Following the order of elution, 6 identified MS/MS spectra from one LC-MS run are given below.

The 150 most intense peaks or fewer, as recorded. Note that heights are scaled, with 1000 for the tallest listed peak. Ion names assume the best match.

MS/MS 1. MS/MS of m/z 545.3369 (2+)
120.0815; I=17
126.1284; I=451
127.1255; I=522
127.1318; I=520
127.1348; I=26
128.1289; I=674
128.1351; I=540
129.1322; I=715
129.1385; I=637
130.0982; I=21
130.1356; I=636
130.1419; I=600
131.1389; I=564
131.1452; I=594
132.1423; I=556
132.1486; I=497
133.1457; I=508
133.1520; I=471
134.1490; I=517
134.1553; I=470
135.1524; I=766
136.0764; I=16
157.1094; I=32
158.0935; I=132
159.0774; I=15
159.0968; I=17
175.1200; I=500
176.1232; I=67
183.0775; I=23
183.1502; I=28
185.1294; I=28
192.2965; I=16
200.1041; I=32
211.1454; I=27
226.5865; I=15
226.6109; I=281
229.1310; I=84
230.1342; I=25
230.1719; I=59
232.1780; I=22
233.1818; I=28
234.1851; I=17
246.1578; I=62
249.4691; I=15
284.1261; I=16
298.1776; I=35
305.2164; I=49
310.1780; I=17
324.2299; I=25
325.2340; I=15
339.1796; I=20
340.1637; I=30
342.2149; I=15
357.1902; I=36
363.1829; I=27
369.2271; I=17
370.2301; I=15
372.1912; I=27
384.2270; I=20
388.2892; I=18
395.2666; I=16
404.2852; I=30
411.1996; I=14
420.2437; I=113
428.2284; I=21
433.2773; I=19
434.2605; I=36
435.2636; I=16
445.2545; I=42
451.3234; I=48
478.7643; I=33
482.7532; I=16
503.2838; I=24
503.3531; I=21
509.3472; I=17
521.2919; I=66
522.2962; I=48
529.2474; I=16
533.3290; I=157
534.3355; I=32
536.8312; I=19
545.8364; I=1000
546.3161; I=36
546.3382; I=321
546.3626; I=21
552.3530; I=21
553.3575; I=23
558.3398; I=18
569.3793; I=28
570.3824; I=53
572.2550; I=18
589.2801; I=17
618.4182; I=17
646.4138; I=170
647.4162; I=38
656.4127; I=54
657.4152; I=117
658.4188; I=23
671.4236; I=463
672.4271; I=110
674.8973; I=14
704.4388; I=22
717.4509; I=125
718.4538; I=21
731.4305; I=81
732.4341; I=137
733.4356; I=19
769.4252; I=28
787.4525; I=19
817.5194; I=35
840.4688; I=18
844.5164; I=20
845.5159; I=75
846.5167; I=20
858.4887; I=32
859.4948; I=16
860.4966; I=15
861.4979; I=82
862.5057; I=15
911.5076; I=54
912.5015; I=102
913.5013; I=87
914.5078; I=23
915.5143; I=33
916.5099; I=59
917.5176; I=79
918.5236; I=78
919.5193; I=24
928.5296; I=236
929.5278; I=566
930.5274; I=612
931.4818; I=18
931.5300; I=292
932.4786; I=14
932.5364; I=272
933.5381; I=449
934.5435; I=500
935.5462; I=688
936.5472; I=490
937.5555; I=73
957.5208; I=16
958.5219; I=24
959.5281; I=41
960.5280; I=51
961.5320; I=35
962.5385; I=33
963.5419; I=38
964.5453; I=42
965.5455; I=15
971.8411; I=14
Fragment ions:
175.1200	y1+ +R
246.1578	y2+ +A
569.3793	y5+ +PLL
656.4127	y6+ +S
434.2605	b1+ +[TMTpro]-E
521.2919	b2+ +S
731.4305	b4+ +PL
844.5164	b5+ +L
157.1094	y1-H2O+
158.0935	y1-NH3+
229.1310	y2-NH3+
342.2149	y3-NH3+
552.3530	y5-NH3+
503.2838	b2-H2O+
305.2164	intact tag
126.1284	reporter
127.1255	reporter
127.1318	reporter
127.1348	reporter
128.1289	reporter
128.1351	reporter
129.1322	reporter
129.1385	reporter
130.1356	reporter
130.1419	reporter
131.1389	reporter
131.1452	reporter
132.1423	reporter
132.1486	reporter
133.1457	reporter
133.1520	reporter
134.1490	reporter
134.1553	reporter
135.1524	reporter
159.0968	y1-NH3+ isotope
176.1232	y1+ isotope
230.1342	y2-NH3+ isotope
435.2636	b1+ isotope
522.2962	b2+ isotope
Candidate: [TMTpro]-ESPLLAR 0.90
Precursor mass error: +7.1 ppm | Bonds covered: 5 of 6 | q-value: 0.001

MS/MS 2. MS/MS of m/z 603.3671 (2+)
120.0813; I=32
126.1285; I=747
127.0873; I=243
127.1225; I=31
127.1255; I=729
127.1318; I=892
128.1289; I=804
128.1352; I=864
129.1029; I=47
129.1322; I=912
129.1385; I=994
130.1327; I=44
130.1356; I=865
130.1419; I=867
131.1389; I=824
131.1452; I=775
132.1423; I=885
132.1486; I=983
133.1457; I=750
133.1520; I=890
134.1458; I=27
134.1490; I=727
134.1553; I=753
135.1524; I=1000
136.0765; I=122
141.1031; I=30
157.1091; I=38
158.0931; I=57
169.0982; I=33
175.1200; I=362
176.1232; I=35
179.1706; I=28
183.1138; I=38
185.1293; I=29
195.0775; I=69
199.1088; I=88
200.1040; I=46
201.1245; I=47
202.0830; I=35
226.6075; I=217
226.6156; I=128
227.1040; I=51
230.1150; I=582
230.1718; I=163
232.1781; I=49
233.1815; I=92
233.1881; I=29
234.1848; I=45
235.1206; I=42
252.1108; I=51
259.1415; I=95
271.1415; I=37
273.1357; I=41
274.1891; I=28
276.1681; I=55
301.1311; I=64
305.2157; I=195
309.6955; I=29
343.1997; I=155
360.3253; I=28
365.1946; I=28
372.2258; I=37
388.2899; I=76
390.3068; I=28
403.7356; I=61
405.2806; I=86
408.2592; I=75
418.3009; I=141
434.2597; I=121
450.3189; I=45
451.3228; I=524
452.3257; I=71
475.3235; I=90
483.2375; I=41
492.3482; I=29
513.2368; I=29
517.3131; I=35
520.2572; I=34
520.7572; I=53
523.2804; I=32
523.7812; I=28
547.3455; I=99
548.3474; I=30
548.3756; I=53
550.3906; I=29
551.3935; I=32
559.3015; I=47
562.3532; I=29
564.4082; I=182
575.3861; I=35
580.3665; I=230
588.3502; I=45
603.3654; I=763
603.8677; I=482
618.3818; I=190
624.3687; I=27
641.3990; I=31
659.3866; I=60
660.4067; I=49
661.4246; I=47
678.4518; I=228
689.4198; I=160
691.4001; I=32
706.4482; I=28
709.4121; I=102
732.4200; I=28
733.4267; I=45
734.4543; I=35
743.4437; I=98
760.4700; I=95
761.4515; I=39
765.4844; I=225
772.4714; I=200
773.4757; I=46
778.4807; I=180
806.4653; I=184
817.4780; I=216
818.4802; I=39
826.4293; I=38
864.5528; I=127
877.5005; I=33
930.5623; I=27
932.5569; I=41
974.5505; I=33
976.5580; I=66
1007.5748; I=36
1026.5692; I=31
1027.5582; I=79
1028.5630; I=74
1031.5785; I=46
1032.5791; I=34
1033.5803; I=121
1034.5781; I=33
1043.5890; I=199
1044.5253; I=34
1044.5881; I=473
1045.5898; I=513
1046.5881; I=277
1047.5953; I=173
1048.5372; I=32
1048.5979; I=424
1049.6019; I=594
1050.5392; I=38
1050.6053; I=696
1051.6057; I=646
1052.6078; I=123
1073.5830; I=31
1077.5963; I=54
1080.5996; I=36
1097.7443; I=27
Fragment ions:
175.1200	y1+ +R
276.1681	y2+ +T
517.3131	y4+ +QI
588.3502	y5+ +A
659.3866	y6+ +A
772.4714	y7+ +L
434.2597	b1+ +[TMTpro]-E
547.3455	b2+ +L
618.3818	b3+ +A
689.4198	b4+ +A
817.4780	b5+ +Q
930.5623	b6+ +I
157.1091	y1-H2O+
158.0931	y1-NH3+
259.1415	y2-NH3+
372.2258	y3-NH3+
661.4246	a4+
603.3654	precursor++
305.2157	intact tag
126.1285	reporter
127.1225	reporter
127.1255	reporter
127.1318	reporter
128.1289	reporter
128.1352	reporter
129.1322	reporter
129.1385	reporter
130.1327	reporter
130.1356	reporter
130.1419	reporter
131.1389	reporter
131.1452	reporter
132.1423	reporter
132.1486	reporter
133.1457	reporter
133.1520	reporter
134.1458	reporter
134.1490	reporter
134.1553	reporter
135.1524	reporter
176.1232	y1+ isotope
548.3474	b2+ isotope
603.8677	precursor++ isotope
773.4757	y7+ isotope
818.4802	b5+ isotope
Candidate: [TMTpro]-ELAAQITR 0.99
Precursor mass error: +8.0 ppm | Bonds covered: 7 of 7 | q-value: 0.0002 | From protein: alpha-1,2-Mannosidase (Man1c1, Q6NXK9)

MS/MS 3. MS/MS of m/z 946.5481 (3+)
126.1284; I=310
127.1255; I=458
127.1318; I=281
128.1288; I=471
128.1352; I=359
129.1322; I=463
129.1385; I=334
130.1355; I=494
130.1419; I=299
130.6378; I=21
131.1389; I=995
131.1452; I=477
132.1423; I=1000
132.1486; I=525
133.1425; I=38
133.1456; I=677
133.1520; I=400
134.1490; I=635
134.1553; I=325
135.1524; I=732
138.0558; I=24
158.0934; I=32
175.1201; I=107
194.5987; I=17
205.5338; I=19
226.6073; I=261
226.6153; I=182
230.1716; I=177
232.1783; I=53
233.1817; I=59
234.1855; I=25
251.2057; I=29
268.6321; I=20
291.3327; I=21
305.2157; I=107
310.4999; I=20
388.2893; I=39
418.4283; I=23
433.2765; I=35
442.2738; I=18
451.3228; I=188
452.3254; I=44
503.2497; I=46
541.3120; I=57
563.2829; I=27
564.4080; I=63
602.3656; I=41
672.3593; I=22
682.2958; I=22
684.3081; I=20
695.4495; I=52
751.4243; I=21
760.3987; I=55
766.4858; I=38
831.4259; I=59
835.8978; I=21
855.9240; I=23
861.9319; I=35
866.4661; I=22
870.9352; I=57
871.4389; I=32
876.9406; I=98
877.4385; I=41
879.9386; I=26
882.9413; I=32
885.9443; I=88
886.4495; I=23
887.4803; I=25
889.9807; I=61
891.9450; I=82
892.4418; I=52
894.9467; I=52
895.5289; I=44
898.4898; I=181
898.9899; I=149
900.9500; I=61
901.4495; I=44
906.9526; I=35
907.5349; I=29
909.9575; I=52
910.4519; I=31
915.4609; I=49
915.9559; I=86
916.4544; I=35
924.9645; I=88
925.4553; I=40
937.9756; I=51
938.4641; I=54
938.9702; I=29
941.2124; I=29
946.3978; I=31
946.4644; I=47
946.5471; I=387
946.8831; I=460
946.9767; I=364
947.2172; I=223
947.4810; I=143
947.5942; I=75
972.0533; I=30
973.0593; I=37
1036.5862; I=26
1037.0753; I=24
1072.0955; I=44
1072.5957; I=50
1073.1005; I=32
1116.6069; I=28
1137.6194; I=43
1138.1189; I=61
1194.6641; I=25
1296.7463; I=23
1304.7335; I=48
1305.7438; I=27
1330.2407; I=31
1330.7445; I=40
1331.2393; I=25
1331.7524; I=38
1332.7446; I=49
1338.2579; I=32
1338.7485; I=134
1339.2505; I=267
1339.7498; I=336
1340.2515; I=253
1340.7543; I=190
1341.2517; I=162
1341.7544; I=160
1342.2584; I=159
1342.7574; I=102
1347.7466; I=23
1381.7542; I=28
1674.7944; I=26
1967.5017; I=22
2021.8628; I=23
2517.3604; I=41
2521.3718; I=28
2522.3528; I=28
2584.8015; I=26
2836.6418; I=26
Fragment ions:
451.3228	y1+ +K[TMTpro]
564.4080	y2+ +L
695.4495	y3+ +M
766.4858	y4+ +A
895.5289	y5+ +E
433.2765	b1+ +[TMTpro]-Q
1381.7542	b6+
907.5349	b7++ +K[TMTpro]
972.0533	b8++ +E
1036.5862	b9++ +E
1072.0955	b10++ +A
1137.6194	b11++ +M
1194.6641	y12-NH3++
946.5471	precursor+++
305.2157	intact tag
126.1284	reporter
127.1255	reporter
127.1318	reporter
128.1288	reporter
128.1352	reporter
129.1322	reporter
129.1385	reporter
130.1355	reporter
130.1419	reporter
131.1389	reporter
131.1452	reporter
132.1423	reporter
132.1486	reporter
133.1425	reporter
133.1456	reporter
133.1520	reporter
134.1490	reporter
134.1553	reporter
135.1524	reporter
452.3254	y1+ isotope
946.8831	precursor+++ isotope
947.2172	precursor+++ 2nd isotope
1072.5957	b10++ isotope
1073.1005	b10++ 2nd isotope
1138.1189	b11++ isotope
Candidate: [TMTpro]-QK[TMTpro]EEEEK[TMTpro]EEAMLK[TMTpro] 0.90
Precursor mass error: +8.0 ppm | Bonds covered: 8 of 12 | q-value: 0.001

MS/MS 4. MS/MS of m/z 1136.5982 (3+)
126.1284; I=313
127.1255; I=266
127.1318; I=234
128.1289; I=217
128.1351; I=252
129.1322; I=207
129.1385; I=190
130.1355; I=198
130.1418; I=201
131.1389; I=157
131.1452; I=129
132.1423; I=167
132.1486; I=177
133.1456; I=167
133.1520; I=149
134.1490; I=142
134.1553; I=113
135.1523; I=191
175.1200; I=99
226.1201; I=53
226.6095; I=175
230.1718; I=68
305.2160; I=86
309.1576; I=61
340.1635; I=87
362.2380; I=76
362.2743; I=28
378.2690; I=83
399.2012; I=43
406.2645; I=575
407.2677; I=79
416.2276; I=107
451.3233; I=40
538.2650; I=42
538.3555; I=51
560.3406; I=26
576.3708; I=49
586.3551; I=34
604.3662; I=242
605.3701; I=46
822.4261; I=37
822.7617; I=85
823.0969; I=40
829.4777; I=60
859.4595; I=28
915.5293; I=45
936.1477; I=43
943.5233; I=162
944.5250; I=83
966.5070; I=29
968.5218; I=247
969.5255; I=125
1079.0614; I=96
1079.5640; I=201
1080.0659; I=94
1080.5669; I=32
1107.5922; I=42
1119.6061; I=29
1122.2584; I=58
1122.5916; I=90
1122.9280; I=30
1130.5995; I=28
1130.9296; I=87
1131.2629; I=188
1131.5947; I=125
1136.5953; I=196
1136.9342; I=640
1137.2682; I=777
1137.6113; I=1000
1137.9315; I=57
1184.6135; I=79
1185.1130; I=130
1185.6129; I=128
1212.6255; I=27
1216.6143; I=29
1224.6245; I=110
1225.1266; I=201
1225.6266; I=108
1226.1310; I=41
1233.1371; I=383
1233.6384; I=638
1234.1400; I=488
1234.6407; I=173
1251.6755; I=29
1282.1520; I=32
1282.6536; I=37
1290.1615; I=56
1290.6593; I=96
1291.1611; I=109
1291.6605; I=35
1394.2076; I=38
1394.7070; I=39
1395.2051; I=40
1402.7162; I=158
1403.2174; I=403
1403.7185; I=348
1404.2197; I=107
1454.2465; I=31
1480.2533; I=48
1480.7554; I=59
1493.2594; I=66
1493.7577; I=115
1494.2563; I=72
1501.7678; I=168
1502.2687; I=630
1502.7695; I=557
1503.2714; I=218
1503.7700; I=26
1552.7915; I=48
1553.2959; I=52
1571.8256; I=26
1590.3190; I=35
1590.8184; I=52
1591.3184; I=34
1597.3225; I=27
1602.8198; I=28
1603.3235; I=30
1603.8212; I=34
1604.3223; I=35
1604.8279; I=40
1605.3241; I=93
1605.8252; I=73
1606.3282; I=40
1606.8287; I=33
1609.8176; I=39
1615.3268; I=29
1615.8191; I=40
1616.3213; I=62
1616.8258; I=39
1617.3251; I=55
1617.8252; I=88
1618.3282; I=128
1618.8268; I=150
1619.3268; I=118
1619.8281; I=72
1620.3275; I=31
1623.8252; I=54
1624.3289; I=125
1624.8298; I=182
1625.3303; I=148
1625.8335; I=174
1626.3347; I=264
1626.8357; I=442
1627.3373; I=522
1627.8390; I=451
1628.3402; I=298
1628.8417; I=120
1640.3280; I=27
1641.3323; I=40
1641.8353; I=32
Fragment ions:
175.1200	y1+ +R
416.2276	y4+ +PGS
968.5218	y10+
966.5070	y18++
1079.0614	y20++ +PQ
1184.6135	y22++ +PN
1233.1371	y23++ +P
1290.1615	y24++ +N
1402.7162	y26++ +PQ
1501.7678	y28++ +PT
406.2645	b1+ +[TMTpro]-T
604.3662	b3+ +PT
829.4777	b5+ +PQ
943.5233	b6+ +N
1251.6755	b9+ +PPN
399.2012	y4-NH3+
1107.5922	y11-NH3+
1571.8256	y15-NH3+
1224.6245	y23-NH3++
1394.2076	y26-NH3++
1493.2594	y28-NH3++
586.3551	b3-H2O+
378.2690	a1+
576.3708	a3+
915.5293	a6+
1130.5995	precursor-H2O+++
1130.9296	precursor-NH3+++
1136.5953	precursor+++
226.1201	internal PQ
309.1576	internal NPP
340.1635	internal PQN
538.2650	internal PTPQN
305.2160	intact tag
126.1284	reporter
127.1255	reporter
127.1318	reporter
128.1289	reporter
128.1351	reporter
129.1322	reporter
129.1385	reporter
130.1355	reporter
130.1418	reporter
131.1389	reporter
131.1452	reporter
132.1423	reporter
132.1486	reporter
133.1456	reporter
133.1520	reporter
134.1490	reporter
134.1553	reporter
135.1523	reporter
407.2677	b1+ isotope
605.3701	b3+ isotope
944.5250	b6+ isotope
969.5255	y10+ isotope
1079.5640	y20++ isotope
1080.0659	y20++ 2nd isotope
1080.5669	y20++ 3rd isotope
1131.2629	precursor-NH3+++ isotope
1131.5947	precursor-NH3+++ 2nd isotope
1136.9342	precursor+++ isotope
1137.2682	precursor+++ 2nd isotope
1137.6113	precursor+++ 3rd isotope
1185.1130	y22++ isotope
1185.6129	y22++ 2nd isotope
1225.1266	y23-NH3++ isotope
1225.6266	y23-NH3++ 2nd isotope
1226.1310	y23-NH3++ 3rd isotope
1233.6384	y23++ isotope
1234.1400	y23++ 2nd isotope
1234.6407	y23++ 3rd isotope
1290.6593	y24++ isotope
1291.1611	y24++ 2nd isotope
1291.6605	y24++ 3rd isotope
1394.7070	y26-NH3++ isotope
1395.2051	y26-NH3++ 2nd isotope
1403.2174	y26++ isotope
1403.7185	y26++ 2nd isotope
1404.2197	y26++ 3rd isotope
1493.7577	y28-NH3++ isotope
1494.2563	y28-NH3++ 2nd isotope
Candidate: [TMTpro]-TPTPQNPPNPQSQQSTLYRPPSSLAPGSR 0.99
Precursor mass error: +5.1 ppm | Bonds covered: 10 of 28 | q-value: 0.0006 | From protein: Protein sidekick-2 (Sdk2, Q6V4S5)

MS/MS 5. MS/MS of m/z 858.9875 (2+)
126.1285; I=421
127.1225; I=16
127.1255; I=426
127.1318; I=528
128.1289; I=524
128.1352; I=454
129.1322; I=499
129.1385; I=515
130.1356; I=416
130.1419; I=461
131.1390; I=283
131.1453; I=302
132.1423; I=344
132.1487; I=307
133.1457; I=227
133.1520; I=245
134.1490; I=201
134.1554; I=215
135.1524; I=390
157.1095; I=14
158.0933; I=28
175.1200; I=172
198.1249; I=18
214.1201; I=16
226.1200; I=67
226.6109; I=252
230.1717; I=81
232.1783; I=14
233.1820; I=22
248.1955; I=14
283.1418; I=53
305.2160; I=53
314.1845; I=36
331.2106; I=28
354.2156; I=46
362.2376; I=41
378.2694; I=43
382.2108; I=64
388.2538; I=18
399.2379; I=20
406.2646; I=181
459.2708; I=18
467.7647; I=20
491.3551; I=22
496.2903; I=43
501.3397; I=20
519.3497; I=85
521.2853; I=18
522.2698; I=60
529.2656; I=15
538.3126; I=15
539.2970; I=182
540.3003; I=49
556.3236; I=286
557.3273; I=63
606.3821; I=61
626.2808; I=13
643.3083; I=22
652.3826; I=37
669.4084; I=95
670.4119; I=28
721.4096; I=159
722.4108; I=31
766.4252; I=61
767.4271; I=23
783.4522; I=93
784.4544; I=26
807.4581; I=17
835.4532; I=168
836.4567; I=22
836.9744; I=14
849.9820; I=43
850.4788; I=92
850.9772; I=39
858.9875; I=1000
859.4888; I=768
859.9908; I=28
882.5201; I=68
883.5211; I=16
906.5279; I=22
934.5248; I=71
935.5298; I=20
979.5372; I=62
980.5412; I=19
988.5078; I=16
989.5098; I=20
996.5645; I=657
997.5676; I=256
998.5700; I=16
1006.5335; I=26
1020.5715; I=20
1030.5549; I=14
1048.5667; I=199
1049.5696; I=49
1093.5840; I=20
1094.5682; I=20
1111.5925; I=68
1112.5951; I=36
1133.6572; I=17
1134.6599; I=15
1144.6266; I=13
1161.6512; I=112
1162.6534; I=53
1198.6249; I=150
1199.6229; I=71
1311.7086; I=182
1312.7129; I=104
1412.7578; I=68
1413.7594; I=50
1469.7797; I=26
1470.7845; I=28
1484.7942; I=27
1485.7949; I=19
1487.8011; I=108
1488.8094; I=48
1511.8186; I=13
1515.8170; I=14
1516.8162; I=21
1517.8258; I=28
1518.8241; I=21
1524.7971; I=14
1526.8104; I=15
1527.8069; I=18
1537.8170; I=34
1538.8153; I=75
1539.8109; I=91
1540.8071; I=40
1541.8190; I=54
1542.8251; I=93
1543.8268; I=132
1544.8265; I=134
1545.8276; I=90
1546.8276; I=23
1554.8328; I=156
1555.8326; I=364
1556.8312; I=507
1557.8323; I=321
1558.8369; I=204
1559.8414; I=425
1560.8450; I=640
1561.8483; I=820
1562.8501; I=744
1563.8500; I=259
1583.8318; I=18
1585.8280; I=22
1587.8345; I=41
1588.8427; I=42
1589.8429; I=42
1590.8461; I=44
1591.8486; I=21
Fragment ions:
175.1200	y1+ +R
331.2106	y3+ +GV
459.2708	y4+ +Q
556.3236	y5+ +P
669.4084	y6+ +L
783.4522	y7+ +N
882.5201	y8+ +V
996.5645	y9+ +N
1111.5925	y10+ +D
1198.6249	y11+ +S
1311.7086	y12+ +L
406.2646	b1+ +[TMTpro]-T
519.3497	b2+ +L
606.3821	b3+ +S
721.4096	b4+ +D
835.4532	b5+ +N
934.5248	b6+ +V
1048.5667	b7+ +N
1161.6512	b8+ +L
157.1095	y1-H2O+
158.0933	y1-NH3+
314.1845	y3-NH3+
539.2970	y5-NH3+
652.3826	y6-NH3+
766.4252	y7-NH3+
979.5372	y9-NH3+
1093.5840	y10-H2O+
1094.5682	y10-NH3+
501.3397	b2-H2O+
1030.5549	b7-H2O+
1144.6266	b8-NH3+
378.2694	a1+
491.3551	a2+
807.4581	a5+
906.5279	a6+
1020.5715	a7+
1133.6572	a8+
849.9820	precursor-H2O++
850.4788	precursor-NH3++
858.9875	precursor++
198.1249	internal PQ-CO
214.1201	internal NV
226.1200	internal PQ
283.1418	internal PQG
382.2108	internal PQGV
305.2160	intact tag
126.1285	reporter
127.1225	reporter
127.1255	reporter
127.1318	reporter
128.1289	reporter
128.1352	reporter
129.1322	reporter
129.1385	reporter
130.1356	reporter
130.1419	reporter
131.1390	reporter
131.1453	reporter
132.1423	reporter
132.1487	reporter
133.1457	reporter
133.1520	reporter
134.1490	reporter
134.1554	reporter
135.1524	reporter
540.3003	y5-NH3+ isotope
557.3273	y5+ isotope
670.4119	y6+ isotope
722.4108	b4+ isotope
767.4271	y7-NH3+ isotope
784.4544	y7+ isotope
836.4567	b5+ isotope
850.9772	precursor-NH3++ isotope
859.4888	precursor++ isotope
859.9908	precursor++ 2nd isotope
883.5211	y8+ isotope
935.5298	b6+ isotope
980.5412	y9-NH3+ isotope
997.5676	y9+ isotope
998.5700	y9+ 2nd isotope
1049.5696	b7+ isotope
1112.5951	y10+ isotope
1134.6599	a8+ isotope
1162.6534	b8+ isotope
1199.6229	y11+ isotope
1312.7129	y12+ isotope
Candidate: [TMTpro]-TLSDNVNLPQGVR 0.99
Precursor mass error: +6.6 ppm | Bonds covered: 11 of 12 | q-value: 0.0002 | From protein: Serine/threonine-protein kinase DCLK1 (Dclk1, Q9JLM8)

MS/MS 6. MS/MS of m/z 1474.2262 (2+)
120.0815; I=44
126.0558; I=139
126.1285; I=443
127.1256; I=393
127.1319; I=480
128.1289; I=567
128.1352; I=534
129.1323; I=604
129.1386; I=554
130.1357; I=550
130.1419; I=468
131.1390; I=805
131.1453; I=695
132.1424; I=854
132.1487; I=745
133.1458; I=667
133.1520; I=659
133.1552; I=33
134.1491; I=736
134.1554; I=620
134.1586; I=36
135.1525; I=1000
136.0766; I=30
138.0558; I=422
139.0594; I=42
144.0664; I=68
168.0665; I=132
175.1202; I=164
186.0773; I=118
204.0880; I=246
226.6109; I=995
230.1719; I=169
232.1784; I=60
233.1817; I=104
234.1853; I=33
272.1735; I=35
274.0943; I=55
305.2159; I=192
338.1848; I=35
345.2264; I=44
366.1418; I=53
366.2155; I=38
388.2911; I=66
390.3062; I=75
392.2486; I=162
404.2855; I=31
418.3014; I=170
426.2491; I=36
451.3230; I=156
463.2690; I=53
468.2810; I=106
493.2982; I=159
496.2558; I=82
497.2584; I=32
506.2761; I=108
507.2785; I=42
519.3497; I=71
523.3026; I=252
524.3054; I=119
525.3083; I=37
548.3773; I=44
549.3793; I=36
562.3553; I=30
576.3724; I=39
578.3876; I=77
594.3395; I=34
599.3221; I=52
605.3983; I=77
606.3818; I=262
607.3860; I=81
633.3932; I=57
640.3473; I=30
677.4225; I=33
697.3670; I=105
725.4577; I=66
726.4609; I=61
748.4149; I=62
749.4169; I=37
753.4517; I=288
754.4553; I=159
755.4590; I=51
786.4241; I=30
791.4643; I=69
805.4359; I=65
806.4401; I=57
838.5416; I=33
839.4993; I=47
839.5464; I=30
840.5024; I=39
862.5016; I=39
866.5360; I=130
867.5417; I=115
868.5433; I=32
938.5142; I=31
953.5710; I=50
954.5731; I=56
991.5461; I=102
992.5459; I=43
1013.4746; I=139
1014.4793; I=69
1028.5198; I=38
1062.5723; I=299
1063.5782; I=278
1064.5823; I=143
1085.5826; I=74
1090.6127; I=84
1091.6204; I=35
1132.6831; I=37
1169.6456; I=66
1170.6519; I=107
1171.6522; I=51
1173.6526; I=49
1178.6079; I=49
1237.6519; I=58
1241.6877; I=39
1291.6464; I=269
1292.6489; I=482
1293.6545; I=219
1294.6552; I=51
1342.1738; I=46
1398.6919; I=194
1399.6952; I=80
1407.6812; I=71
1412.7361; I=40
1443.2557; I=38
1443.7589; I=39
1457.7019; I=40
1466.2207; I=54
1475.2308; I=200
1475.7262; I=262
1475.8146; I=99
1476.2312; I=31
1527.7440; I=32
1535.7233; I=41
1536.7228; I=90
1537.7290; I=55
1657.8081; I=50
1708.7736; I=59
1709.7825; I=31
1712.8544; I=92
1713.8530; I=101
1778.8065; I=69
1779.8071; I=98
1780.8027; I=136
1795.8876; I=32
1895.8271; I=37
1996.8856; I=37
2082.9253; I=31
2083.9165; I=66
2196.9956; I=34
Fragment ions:
175.1202	y1+ +R
272.1735	y2+ +P
426.2491	y4+ +PG
523.3026	y5+ +P
594.3395	y6+ +A
748.4149	y8+ +PG
805.4359	y9+ +G
1062.5723	y12+ +SGL
1291.6464	y15+ +GGD
1535.7233	y17+ +ED
1778.8065	y20+ +AGD
392.2486	b1+ +[TMTpro]-S
493.2982	b2+ +T
606.3818	b3+ +L
753.4517	b4+ +F
866.5360	b5+ +L
953.5710	b6+ +S
1169.6456	b8+ +TD
1412.7361	b11+ +AGD
506.2761	y5-NH3+
578.3876	a3+
725.4577	a4+
838.5416	a5+
120.0815	immonium F
305.2159	intact tag
126.1285	reporter
127.1256	reporter
127.1319	reporter
128.1289	reporter
128.1352	reporter
129.1323	reporter
129.1386	reporter
130.1357	reporter
130.1419	reporter
131.1390	reporter
131.1453	reporter
132.1424	reporter
132.1487	reporter
133.1458	reporter
133.1520	reporter
133.1552	reporter
134.1491	reporter
134.1554	reporter
134.1586	reporter
135.1525	reporter
507.2785	y5-NH3+ isotope
524.3054	y5+ isotope
525.3083	y5+ 2nd isotope
607.3860	b3+ isotope
726.4609	a4+ isotope
749.4169	y8+ isotope
754.4553	b4+ isotope
755.4590	b4+ 2nd isotope
806.4401	y9+ isotope
839.5464	a5+ isotope
867.5417	b5+ isotope
868.5433	b5+ 2nd isotope
954.5731	b6+ isotope
1063.5782	y12+ isotope
1064.5823	y12+ 2nd isotope
1779.8071	y20+ isotope
1780.8027	y20+ 2nd isotope
Candidate: [TMTpro]-STLFLSTDAGDEDGGDSGLGPGAPPGPR 0.99
Precursor mass error: +7.2 ppm | Bonds covered: 17 of 27 | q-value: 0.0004 | From protein: SH3 and multiple ankyrin repeat domains protein 1 (Shank1, D3YZU1)

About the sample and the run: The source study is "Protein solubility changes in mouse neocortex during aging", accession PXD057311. Organism(s): Mus musculus. Sample details: run type: fraction series; material: neocortex; fraction: basic pH fraction 64. Protein digestion was performed with trypsin. The peptide ions were fragmented by HCD; the mass spectrometer was Orbitrap Exploris 480.